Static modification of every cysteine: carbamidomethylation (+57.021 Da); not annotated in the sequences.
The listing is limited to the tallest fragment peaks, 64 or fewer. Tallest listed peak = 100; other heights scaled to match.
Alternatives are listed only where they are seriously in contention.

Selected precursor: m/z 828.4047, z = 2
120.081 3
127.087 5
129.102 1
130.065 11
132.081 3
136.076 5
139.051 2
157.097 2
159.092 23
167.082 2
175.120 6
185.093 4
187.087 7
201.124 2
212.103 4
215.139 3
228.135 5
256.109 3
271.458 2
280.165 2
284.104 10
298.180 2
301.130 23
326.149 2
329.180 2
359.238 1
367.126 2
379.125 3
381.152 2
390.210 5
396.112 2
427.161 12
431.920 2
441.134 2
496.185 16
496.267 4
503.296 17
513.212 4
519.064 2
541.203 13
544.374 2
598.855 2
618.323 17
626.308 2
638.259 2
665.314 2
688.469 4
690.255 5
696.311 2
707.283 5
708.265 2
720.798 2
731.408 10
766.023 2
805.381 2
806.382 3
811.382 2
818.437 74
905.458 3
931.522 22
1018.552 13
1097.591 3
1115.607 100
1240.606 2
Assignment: [Gln->pyro-Glu]-QEWNPSISLDLNTR, probability 99%
Modified residues: cyclisation to pyroglutamate on the N-terminus | Chemical formula: C72H110N20O25 | Share of listed intensity explained: 74% | Backbone bonds with an ion: 10 of 13 | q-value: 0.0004 | Source protein: Protein-export protein SecB (secB, Q9HU56) | Position in protein: 40-53 | Taxon: Pseudomonas aeruginosa | Order not shown by the fragments: Q1-W3, N12-T13
Peak labels: {"157.097": "internal PS-CO", "159.092": "W immonium", "167.082": "internal PS-H2O", "175.120": "y1", "185.093": "internal PS", "201.124": "internal SI", "212.103": "internal NP", "228.135": "internal LN", "301.130": "internal WN", "329.180": "internal LNT", "390.210": "y3", "427.161": "b3", "503.296": "y4", "513.212": "a4", "541.203": "b4", "618.323": "y5", "638.259": "b5", "707.283": "b6-H2O", "708.265": "b6-NH3", "731.408": "y6", "818.437": "y7", "931.522": "y8", "1018.552": "y9", "1097.591": "y10-H2O", "1115.607": "y10"}

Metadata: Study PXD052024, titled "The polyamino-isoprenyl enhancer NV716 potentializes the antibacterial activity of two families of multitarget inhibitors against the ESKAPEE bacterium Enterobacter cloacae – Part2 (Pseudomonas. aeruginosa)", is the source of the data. Sampled organism(s): Pseudomonas aeruginosa BWHPSA046. Recorded for this sample: strain: PAO1; material: total cell lysate; extract: streptavidin enrichment of desthiobiotin-clicked proteins. Protease used: trypsin. Acquisition was done on Q Exactive Plus. Charge deconvolution was applied to those fragments whose charge was readable.